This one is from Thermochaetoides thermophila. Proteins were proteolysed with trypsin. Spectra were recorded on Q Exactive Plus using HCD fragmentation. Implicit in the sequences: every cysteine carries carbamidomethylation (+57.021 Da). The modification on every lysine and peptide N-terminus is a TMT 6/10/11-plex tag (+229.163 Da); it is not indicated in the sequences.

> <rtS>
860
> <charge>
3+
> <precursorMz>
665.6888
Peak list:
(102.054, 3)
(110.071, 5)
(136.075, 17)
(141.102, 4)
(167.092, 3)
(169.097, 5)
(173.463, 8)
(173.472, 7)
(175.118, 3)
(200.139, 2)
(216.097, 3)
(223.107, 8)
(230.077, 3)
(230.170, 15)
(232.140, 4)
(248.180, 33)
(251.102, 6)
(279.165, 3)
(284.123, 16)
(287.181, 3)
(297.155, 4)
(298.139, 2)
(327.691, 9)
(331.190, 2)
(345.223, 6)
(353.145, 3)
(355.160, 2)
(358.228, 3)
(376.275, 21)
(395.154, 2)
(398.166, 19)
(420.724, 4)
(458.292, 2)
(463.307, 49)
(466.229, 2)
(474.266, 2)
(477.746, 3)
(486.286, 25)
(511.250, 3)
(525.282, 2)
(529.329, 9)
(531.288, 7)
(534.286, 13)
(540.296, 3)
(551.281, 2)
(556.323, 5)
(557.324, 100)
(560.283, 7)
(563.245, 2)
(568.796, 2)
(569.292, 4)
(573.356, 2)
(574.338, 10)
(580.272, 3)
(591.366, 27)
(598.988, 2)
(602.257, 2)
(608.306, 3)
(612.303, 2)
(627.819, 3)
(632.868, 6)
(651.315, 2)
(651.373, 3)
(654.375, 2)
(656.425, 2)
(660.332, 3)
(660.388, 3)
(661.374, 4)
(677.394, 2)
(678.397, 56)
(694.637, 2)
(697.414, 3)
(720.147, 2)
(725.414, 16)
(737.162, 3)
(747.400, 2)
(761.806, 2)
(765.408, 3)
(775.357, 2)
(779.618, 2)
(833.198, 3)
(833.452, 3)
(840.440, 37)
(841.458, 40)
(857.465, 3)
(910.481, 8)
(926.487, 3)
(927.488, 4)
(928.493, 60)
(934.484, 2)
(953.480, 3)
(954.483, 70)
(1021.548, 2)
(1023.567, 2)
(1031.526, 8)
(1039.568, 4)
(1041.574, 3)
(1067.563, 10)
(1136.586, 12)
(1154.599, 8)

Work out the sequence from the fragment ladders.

Given a precursor m/z of 665.6888 and a charge of 3+, the neutral mass equals 1994.045 Da.

y ions, from the C-terminus, starting at water plus a proton (19.018):
y1 376.275: +357.257 = K(+229.16)
y2 463.307: +87.032 = S
y3 591.366: +128.059 = Q
y4 678.397: +87.031 = S
y5 841.458: +163.061 = Y
y6 928.493: +87.035 = S
y7 1041.574: +113.081 = L/I
Delta mass, final y ion to intact peptide (MH+): 953.48 = a gap that this step does not resolve

b series, reading in from the N-terminus, initial value a proton (1.007):
b(n) 358.228: +357.221 = a gap that could be Q, or A + G, after taking off the terminal +229.16
b(n) 486.286: +128.058 = Q
b(n) 557.324: +71.038 = A
b(n) 654.375: +97.051 = P
b(n) 725.414: +71.039 = A
b(n) 840.440: +115.026 = D
b(n) 954.483: +114.043 = N
b(n) 1067.563: +113.080 = L/I
b(n) 1154.599: +87.036 = S

Together the steps give <gap 357.221>QAPADNLSYSQSK, with each open stretch written as its mass. L is written for L/I.

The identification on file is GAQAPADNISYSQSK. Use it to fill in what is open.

[TMT6plex]-GA weighs 357.222, for the gap of 357.221.
The whole peptide comes to 1994.047 Da, against 1994.045 measured.

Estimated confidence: 99%
Assignments: immonium Y (136.075), internal AP-CO (141.102), internal AP (169.097), internal SQ (216.097), internal SY-CO (223.107), internal DN (230.077), whole tag (230.170), internal SY (251.102), internal PAD (284.123), y3-H2O++ (287.181), internal QAP (297.155), y4-NH3++ (331.190), internal APAD (355.160), b2 (358.228), y1 (376.275), internal PADN (398.166), a3 (458.292), y2 (463.307), b3 (486.286), internal PADNI (511.250), a4 (529.329), b4-NH3 (540.296), b4 (557.324), y3-H2O (573.356), y3-NH3 (574.338), y3 (591.366), b5 (654.375), y4-H2O (660.388), y4-NH3 (661.374), y4 (678.397), a6 (697.414), b6 (725.414), b7 (840.440), y5 (841.458), y6-H2O (910.481), a8 (926.487), y6 (928.493), b8 (954.483), y7-H2O (1023.567), a9 (1039.568), y7 (1041.574), b9 (1067.563), b10-H2O (1136.586), b10 (1154.599)